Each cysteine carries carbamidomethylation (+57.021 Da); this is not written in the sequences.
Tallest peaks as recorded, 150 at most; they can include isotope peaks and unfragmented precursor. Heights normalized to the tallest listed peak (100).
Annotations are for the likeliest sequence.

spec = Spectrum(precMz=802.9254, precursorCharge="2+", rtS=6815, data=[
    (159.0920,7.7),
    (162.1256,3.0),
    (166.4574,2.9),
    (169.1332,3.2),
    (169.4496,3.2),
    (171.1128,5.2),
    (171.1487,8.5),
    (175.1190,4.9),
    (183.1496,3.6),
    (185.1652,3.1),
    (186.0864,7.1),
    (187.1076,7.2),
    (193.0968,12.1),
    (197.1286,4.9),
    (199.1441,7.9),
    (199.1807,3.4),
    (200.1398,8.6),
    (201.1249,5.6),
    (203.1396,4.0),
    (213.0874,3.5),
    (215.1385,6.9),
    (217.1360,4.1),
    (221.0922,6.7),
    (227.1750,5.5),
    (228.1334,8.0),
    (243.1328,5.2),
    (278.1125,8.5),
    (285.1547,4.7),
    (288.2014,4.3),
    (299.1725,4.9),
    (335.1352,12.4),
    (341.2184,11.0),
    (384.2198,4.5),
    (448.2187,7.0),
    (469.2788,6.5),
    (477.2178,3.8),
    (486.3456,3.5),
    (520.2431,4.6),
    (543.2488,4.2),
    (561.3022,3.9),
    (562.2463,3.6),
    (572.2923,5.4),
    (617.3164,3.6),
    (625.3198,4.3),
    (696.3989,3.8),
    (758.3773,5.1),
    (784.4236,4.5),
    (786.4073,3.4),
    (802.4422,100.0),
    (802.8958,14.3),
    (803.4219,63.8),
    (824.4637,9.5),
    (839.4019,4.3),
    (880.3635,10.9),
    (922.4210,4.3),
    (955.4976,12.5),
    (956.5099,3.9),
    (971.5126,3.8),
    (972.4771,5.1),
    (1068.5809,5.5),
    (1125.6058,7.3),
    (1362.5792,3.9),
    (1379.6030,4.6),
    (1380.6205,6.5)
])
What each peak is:
y2: 203.14
b2: 199.14
b4: 384.22
b7: 696.40
b8: 824.46
b9: 955.50
b10: 1068.58
b11: 1125.61
y3-H2O: 299.17
y5-NH3: 520.24
a2: 171.15
Shortlist:
1. VVGQLAQQMIGYNLA, probability 0.99
Calculated monoisotopic mass: 1603.8392 Da | Precursor mass error: -1.8 ppm | Intensity explained: 14% | Specificity: one end was not made by the enzyme | Residues the ladder does not order: G3-Q4, L5-Q7, Y12-N13, L14-A15

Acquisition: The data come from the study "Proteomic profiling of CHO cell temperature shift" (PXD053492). Sample origin: Cricetulus griseus. Enzyme used for proteolysis: trypsin. For these measurements the instrument was Orbitrap Eclipse and fragmentation was done by HCD.